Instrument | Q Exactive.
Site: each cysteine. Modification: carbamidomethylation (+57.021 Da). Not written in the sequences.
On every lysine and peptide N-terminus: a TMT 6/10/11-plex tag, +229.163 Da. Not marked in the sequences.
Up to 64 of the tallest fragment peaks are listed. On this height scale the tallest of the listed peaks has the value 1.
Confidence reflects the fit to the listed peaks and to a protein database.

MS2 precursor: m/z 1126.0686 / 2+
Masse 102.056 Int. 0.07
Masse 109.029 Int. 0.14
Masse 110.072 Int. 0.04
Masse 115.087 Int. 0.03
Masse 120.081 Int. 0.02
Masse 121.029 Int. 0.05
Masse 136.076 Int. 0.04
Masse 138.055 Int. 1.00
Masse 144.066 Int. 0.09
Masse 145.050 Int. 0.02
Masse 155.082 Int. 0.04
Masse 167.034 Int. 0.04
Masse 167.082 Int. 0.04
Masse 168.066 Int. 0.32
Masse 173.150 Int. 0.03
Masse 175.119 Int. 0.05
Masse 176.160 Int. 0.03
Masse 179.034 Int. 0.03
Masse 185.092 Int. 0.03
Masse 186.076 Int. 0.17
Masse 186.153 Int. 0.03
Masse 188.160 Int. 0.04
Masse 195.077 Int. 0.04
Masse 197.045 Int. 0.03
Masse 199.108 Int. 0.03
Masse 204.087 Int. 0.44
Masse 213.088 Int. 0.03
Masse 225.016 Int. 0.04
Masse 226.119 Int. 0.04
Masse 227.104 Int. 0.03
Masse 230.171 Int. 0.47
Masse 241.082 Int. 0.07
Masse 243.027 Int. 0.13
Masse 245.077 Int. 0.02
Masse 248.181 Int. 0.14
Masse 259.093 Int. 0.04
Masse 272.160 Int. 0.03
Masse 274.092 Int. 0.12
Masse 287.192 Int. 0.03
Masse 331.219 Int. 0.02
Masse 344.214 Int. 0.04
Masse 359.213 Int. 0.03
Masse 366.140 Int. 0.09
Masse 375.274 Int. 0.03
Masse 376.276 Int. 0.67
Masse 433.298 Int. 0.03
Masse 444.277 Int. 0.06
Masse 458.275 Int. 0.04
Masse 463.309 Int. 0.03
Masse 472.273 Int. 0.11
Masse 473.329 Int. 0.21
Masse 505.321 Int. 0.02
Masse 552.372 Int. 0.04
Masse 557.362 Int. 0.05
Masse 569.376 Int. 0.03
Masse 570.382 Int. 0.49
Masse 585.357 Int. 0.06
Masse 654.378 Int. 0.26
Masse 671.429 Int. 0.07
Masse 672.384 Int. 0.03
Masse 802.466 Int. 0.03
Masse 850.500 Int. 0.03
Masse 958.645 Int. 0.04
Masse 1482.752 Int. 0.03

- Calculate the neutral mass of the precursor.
  From (m/z − 1.00728) × 2 we get 2250.123 Da.

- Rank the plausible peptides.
  GGQLS[Phospho]PVCNGGIMTPPK
Est. probability: 99%
Alternative assignments: none

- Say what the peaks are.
  whole tag = 230.171 | b1 = 287.192 | b2 = 344.214 | y1 = 376.276 | a3 = 444.277 | b3 = 472.273 | y2 = 473.329 | y3-H2O = 552.372 | a4 = 557.362 | y3 = 570.382 | b4 = 585.357 | b5-H3PO4 = 654.378 | y4 = 671.429 | y5 = 802.466 | b7-H3PO4 = 850.500 | b13-H3PO4 = 1482.752

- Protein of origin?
  G1/S-specific cyclin-E2 (CCNE2, O96020), residues 379 to 395.

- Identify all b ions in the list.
  b1, b2, b3 and b4.

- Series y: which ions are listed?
  y1, y2, y3, y4 and y5.

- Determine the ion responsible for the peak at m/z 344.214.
  m/z 344.214, ion b2, the first 2 residues (GG), charge 1+.